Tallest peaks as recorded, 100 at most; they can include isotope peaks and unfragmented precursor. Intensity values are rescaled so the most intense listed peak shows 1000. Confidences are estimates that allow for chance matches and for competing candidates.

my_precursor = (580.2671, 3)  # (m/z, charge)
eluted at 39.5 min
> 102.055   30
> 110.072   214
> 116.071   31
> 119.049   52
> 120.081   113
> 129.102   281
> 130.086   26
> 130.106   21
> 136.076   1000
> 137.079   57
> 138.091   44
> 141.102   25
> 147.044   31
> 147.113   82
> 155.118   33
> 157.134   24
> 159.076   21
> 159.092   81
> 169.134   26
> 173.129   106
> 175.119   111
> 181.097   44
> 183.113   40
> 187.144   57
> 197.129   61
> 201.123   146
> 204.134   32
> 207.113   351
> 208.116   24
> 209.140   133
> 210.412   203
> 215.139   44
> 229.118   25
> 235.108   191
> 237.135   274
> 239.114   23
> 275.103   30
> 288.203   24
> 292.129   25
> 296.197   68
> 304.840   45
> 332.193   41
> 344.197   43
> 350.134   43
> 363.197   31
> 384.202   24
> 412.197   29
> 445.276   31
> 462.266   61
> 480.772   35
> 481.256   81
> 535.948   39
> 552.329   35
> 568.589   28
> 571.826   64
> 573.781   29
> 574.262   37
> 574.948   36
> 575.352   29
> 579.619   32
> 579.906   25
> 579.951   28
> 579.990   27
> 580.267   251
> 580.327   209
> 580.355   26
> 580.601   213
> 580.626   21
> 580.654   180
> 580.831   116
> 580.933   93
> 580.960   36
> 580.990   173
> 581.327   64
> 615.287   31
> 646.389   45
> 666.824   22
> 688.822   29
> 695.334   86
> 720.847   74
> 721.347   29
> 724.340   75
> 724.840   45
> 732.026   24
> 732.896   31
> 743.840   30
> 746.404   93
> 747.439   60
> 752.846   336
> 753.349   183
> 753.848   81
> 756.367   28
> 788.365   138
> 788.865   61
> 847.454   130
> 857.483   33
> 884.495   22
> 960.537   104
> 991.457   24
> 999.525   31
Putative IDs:
1) YADGWM[Oxidation]DHTAIVTSR	99%
Modified residues: oxidation on M6
Formula: C75H111N21O25S
Precursor mass error: +0.8 ppm
From protein: Uncharacterized protein YjcM (yjcM, O31635)
Location: 358-372
Order not fixed by the main ion series: T13-S14
Annotation: 110.072 = imm. H | 136.076 = imm. Y | 137.079 = imm. Y M+1 | 159.092 = imm. W | 173.129 = VT-CO internal | 175.119 = y1 | 183.113 = VT-H2O internal | 201.123 = VT internal | 207.113 = a2 | 208.116 = a2 M+1 | 235.108 = b2 | 239.114 = HT internal | 350.134 = b3 | 363.197 = y3 | 462.266 = y4 | 573.781 = y10++ | 574.262 = prec-H2O+++ | 575.352 = y5 | 580.267 = prec+++ | 580.601 = prec+++ M+1 | 646.389 = y6 | 666.824 = y11++ | 695.334 = y12++ | 720.847 = y13-CH4SO++ | 721.347 = y13-CH4SO++ M+1 | 743.840 = y13-H2O++ | 747.439 = y7 | 752.846 = y13++ | 753.349 = y13++ M+1 | 753.848 = y13++ M+2 | 756.367 = y14-CH4SO++ | 788.365 = y14++ | 788.865 = y14++ M+1 | 884.495 = y8 | 999.525 = y9

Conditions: Sample: Bacillus subtilis subsp. subtilis str. 168. Recorded for this sample: strain: 168; material: cell debris (insoluble fraction); treatment: in-cell crosslinking with DSSO; fraction: SCX 14. Digestion: trypsin. MS/MS acquired on Q Exactive HF.